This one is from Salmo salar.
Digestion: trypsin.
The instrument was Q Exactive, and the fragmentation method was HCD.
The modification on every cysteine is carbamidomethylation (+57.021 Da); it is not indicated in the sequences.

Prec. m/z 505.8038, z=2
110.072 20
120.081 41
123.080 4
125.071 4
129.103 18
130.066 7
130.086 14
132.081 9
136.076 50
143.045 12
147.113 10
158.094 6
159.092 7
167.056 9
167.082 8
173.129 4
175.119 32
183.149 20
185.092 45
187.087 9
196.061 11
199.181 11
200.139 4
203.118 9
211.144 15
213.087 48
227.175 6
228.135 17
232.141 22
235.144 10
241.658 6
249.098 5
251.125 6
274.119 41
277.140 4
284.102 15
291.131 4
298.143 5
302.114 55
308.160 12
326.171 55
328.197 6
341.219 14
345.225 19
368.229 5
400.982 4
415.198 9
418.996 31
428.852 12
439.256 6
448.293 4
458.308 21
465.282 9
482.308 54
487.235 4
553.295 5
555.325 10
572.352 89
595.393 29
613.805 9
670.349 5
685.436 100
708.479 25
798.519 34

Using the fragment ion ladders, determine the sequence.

Given a precursor m/z of 505.8038 and a charge of 2+, the neutral mass equals 1009.593 Da.

Here is the y series, read from the C-terminus and starting from water plus a proton (19.018):
y1 175.119: +156.101 = R
y2 232.141: +57.022 = G
y3 345.225: +113.084 = L/I
y4 458.308: +113.083 = L/I
y5 572.352: +114.044 = N
y6 685.436: +113.084 = L/I
y7 798.519: +113.083 = L/I
How far from the last y ion to MH+? 212.08 = possibly D + P

b ladder as read from the N-terminus, with a proton (1.007) as the base:
b2 213.087: +212.080 = possibly D + P
b3 326.171: +113.084 = L/I
b4 439.256: +113.085 = L/I
b5 553.295: +114.039 = N

These steps get as far as [212.080]LLNLLGR, leaving the gaps open. L is written for L/I.

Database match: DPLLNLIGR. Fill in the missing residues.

212.080: DP, 212.080 by calculation
The peptide's calculated mass is 1009.592 Da.

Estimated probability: 99%
Labelled peaks:
ion	m/z
y1	175.119
y2	232.141
y3	345.225
y4	458.308
y5	572.352
y6	685.436
y7	798.519
y8(2+)	448.293
b2	213.087
b3	326.171
b4	439.256
b5	553.295
y1-17	158.094
y3-17	328.197
y5-17	555.325
b3-18	308.160
a2	185.092
int PL-28	183.149
int LL-28	199.181
int LN-28	200.139
int PL	211.144
int LL	227.175
int LN	228.135
int LLN	341.219